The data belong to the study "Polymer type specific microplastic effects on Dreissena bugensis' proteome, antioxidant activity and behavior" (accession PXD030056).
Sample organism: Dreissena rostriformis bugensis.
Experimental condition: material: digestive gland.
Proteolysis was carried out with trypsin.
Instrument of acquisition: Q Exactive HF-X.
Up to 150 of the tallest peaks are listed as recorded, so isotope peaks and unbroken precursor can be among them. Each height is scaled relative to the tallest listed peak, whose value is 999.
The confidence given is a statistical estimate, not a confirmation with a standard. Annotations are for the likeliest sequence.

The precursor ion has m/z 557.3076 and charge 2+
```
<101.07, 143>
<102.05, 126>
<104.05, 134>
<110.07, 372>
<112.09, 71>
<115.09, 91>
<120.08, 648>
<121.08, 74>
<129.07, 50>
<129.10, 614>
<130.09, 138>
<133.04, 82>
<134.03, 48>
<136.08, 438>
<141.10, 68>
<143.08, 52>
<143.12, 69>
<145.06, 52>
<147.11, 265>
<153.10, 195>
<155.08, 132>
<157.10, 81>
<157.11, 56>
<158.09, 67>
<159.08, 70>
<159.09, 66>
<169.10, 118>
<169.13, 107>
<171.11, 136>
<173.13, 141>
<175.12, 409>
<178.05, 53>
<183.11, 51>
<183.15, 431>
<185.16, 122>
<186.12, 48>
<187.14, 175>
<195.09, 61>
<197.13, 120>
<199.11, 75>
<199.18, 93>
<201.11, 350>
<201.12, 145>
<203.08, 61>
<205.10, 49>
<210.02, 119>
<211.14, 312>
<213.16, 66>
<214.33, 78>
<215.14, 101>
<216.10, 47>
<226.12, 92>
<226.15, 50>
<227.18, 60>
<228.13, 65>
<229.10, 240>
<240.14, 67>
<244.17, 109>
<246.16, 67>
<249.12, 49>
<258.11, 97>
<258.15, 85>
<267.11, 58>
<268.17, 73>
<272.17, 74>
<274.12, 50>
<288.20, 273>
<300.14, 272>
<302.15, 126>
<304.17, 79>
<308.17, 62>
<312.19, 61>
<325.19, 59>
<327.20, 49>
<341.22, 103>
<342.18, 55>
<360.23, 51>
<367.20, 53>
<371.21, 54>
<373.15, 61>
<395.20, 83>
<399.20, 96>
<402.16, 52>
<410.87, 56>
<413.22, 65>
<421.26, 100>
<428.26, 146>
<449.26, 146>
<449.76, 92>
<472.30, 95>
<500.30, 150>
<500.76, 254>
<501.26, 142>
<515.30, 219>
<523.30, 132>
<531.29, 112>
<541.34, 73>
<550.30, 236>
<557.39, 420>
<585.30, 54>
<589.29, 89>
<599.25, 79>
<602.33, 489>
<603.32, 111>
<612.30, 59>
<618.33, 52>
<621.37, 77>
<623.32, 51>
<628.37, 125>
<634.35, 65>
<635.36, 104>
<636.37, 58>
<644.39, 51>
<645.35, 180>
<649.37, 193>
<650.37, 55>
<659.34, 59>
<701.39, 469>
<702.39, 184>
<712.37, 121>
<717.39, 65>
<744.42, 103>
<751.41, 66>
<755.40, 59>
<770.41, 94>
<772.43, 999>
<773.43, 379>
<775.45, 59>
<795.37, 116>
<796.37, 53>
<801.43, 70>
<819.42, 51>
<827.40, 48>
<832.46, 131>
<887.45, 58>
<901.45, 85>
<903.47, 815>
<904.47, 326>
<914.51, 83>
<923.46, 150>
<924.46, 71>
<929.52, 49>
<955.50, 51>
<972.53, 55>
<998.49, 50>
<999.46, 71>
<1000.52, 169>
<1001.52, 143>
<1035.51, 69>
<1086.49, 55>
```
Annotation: 772.43 = y7 | 903.47 = y8 | 602.33 = y5 | 701.39 = y6 | 183.15 = a2 | 175.12 = y1 | 773.43 = y7 isotope | 904.47 = y8 isotope | 211.14 = b2 | 288.20 = y2 | 300.14 = internal PMA | 500.76 = y9++ | 702.39 = y6 isotope | 1000.52 = y9 | 1001.52 = y9 isotope | 501.26 = y9++ isotope | 104.05 = imm. M | 102.05 = imm. E | 302.15 = internal MAV | 531.29 = y4 | 399.20 = internal PMAV | 112.09 = imm. R-NH3 | 158.09 = y1-NH3 | 413.22 = b4 | 755.40 = y7-NH3 | 157.11 = y1-H2O | 342.18 = b3 | 585.30 = y5-NH3
Sequence: LPMAVANELR
Chance of being right: 0.99
Modified residues: none
Chemical formula: C48H84N14O14S
Mass error: -0.5 ppm
Matched intensity: 35%
Backbone bonds with an ion: 8 of 9
Protein: Guanylate cyclase (DPMN_084611, A0A9D3YEL8)
Position in protein: 486-495
Measured neutral mass: 1112.601 Da